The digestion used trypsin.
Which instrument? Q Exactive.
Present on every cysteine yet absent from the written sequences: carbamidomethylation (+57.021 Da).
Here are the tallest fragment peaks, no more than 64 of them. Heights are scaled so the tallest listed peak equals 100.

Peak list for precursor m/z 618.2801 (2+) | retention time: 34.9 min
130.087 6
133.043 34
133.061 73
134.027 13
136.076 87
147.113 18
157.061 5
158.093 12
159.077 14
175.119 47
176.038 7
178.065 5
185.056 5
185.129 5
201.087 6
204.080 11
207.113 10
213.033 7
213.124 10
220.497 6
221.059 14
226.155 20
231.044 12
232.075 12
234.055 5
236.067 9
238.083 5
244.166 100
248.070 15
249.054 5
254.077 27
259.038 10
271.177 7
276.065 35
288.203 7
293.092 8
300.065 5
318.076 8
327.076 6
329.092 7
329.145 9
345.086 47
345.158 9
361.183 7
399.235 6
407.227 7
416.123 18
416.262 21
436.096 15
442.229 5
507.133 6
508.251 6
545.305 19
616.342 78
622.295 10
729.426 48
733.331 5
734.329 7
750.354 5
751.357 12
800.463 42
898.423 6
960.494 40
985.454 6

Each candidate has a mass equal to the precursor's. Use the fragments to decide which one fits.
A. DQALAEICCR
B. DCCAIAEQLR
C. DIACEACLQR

Option B, DCCAIAEQLR. Ion types: b and y; matched: 1 for A, 11 for B and 2 for C.

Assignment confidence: 99%
Ion assignments: 133.04 = imm(C(cam)), 158.09 = y1-NH3, 175.12 = y1, 248.07 = a2, 271.18 = y2-NH3, 276.07 = b2, 288.20 = y2, 329.15 = int(AEQ), 345.16 = int(CAI), 399.24 = y3-NH3, 416.26 = y3, 436.10 = b3, 442.23 = int(IAEQ), 507.13 = b4, 545.31 = y4, 616.34 = y5, 729.43 = y6, 800.46 = y7, 960.49 = y8